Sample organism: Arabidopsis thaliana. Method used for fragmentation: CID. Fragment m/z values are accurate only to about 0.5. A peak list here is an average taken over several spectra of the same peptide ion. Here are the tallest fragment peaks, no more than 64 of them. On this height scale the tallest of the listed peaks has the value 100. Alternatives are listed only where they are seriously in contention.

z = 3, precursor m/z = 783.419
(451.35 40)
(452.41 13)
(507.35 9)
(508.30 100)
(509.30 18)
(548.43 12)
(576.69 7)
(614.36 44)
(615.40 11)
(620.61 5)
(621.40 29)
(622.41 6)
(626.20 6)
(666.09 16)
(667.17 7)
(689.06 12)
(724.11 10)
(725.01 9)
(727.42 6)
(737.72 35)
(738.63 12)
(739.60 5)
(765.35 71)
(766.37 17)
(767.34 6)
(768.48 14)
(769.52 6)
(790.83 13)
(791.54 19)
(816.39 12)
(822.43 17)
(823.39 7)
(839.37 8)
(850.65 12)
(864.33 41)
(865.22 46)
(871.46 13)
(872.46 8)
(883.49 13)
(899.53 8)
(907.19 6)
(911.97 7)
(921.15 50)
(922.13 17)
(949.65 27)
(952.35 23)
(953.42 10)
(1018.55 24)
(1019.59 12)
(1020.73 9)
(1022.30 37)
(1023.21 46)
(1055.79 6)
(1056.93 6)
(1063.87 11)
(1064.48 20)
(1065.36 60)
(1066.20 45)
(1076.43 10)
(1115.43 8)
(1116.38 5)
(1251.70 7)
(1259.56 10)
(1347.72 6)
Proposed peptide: [iTRAQ8plex]-FDVVGPVC[Carbamidomethyl]ESADFLGK[iTRAQ8plex] [near certain, 99%]
Mods: an iTRAQ 8-plex tag on the N-terminus, carbamidomethylation on C8 and an iTRAQ 8-plex tag on K16 | Chemical formula: C92[13C]14H166N24[15N]2O31S | Monoisotopic mass: 2347.2343 Da | Cleavages seen: 8 of 15 | Order taken from the database: F1-V4, P6-V7, C8-A11
Peaks accounted for: 451.35 is y1; 452.41 is y1 isotope; 508.30 is y2; 509.30 is y2 isotope; 621.40 is y3; 622.41 is y3 isotope; 666.09 is y9 2+; 689.06 is b10-H2O 2+; 765.35 is b4; 766.37 is b4 isotope; 768.48 is y4; 769.52 is y4 isotope; 790.83 is b12 2+; 822.43 is b5; 823.39 is b5 isotope; 864.33 is b13 2+; 883.49 is y5; 911.97 is b14-H2O 2+; 921.15 is b14 2+; 949.65 is b15 2+; 1018.55 is b7; 1019.59 is b7 isotope